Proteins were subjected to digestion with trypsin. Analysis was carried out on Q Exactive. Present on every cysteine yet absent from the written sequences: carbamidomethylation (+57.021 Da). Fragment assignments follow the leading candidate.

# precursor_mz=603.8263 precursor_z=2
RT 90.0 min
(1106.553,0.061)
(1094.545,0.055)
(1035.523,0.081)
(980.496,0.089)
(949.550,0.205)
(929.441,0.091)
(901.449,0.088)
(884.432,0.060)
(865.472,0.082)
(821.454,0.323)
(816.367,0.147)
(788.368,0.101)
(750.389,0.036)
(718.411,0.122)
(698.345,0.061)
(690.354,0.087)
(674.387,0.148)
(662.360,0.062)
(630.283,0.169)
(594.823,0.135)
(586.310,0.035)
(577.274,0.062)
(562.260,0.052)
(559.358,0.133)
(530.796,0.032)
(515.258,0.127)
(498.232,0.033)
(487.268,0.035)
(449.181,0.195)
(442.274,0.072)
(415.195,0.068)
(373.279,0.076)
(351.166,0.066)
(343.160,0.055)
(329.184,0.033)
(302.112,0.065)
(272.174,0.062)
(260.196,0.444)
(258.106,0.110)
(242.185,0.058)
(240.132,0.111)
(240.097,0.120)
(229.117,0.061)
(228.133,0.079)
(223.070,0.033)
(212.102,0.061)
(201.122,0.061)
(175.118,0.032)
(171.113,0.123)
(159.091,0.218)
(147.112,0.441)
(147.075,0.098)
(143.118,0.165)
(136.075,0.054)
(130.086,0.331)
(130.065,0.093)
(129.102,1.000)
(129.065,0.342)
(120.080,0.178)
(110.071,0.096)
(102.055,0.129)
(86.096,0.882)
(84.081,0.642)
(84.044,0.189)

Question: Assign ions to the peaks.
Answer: 147.112 y1, 260.196 y2, 373.279 y3, 559.358 y4, 674.387 y5, 821.454 y6, 949.550 y7, 258.106 b2, 129.102 y1-18, 130.086 y1-17, 242.185 y2-18, 329.184 y5-17^2, 530.796 y8-17^2, 240.097 b2-18, 515.258 b4-18, 630.283 b5-18, 816.367 b6-18, 929.441 b7-18, 102.055 a1, 594.823 prec-18^2, 302.112 int. DW, 415.195 int. DWI, 449.181 int. FDW, 562.260 int. FDWI, 577.274 int. KFDW, 84.044 immonium E-18, 84.081 immonium K-17, 86.096 immonium L/I, 120.080 immonium F, 159.091 immonium W

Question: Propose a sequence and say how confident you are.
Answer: EQKFDWILK
Probability correct: 99%

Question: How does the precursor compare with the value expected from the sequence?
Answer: Using the theoretical m/z of 603.8295, one obtains an error of -5.3 ppm.

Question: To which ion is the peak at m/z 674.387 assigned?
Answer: The ion at m/z 674.387 is y5, corresponding to the last 5 residues (DWILK), charge 1+.